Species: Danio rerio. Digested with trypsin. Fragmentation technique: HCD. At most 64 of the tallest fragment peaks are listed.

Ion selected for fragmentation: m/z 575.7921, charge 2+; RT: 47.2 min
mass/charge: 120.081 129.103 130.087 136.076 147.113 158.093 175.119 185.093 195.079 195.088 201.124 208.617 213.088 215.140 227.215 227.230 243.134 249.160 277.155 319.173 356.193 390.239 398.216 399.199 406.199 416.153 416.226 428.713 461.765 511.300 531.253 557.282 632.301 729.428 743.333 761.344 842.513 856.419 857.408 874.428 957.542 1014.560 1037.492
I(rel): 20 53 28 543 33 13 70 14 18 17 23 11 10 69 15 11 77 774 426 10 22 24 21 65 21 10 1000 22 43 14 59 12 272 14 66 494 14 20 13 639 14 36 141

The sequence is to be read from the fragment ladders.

For the precursor at m/z 575.7921 in charge state 2+, the neutral mass is 1149.570 Da.

y series, C-terminal end first, starting from the mass of water plus a proton (19.018):
y1 175.119: +156.101 = R
y3 319.173: +144.054 = a gap (could be G + S, in either order)
y4 416.226: +97.053 = P
y5 531.253: +115.027 = D
y6 632.301: +101.048 = T
y7 761.344: +129.043 = E
y8 874.428: +113.084 = L/I
y9 1037.492: +163.064 = Y
Between the last y ion and the whole peptide (MH+): 113.08 = L/I

b series read N-terminus first; origin at a proton (1.007):
b2 277.155: +276.148 = a gap (could be L/I + Y, in either order)
b3 390.239: +113.084 = L/I

These singly charged ions give only part of the sequence: LYLETDP{144.054}R. Read L as L or I.

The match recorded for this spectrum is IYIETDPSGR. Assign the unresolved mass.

- SG: calculated 144.053, observed 144.054
The peptide's calculated mass is 1149.567 Da.

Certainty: 99%
Matched peaks:
175.119 y1
319.173 y3
416.226 y4
531.253 y5
632.301 y6
761.344 y7
874.428 y8
1037.492 y9
277.155 b2
390.239 b3
158.093 y1-NH3
398.216 y4-H2O
399.199 y4-NH3
743.333 y7-H2O
856.419 y8-H2O
857.408 y8-NH3
428.713 y8-H2O^2
249.160 a2
185.093 int(PS)
213.088 int(DP)
215.140 int(IE-CO)
243.134 int(IE)
406.199 int(YIE)
136.076 Y immonium